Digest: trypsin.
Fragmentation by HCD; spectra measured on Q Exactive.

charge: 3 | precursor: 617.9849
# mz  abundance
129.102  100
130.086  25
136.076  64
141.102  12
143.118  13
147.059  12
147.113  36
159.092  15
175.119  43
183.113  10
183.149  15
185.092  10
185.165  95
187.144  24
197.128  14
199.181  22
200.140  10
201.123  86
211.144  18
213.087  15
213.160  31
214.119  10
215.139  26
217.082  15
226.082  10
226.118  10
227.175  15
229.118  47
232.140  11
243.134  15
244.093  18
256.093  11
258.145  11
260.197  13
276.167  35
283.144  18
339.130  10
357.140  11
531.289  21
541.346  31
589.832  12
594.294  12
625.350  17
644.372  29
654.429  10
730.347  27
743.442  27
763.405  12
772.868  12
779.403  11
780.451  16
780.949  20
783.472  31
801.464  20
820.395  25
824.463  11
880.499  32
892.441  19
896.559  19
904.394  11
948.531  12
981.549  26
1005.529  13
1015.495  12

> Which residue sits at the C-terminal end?
Arginine, i.e. R.

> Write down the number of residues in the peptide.
It contains 15 residues.

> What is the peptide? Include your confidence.
IVNENDWTHVINIER
Confidence: high, 99%

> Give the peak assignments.
- y1, 175.119
- y4, 531.289
- y5, 644.372
- y6, 743.442
- y7, 880.499
- y8, 981.549
- y13++, 820.395
- b2, 213.160
- a2, 185.165
- imm(W), 159.092
Probably mixed in: YKDLIGQHIELPIVGR, 3+, precursor 617.69. Ions: y2 232.140, y5 541.346, y6 654.429, y7 783.472, y8 896.559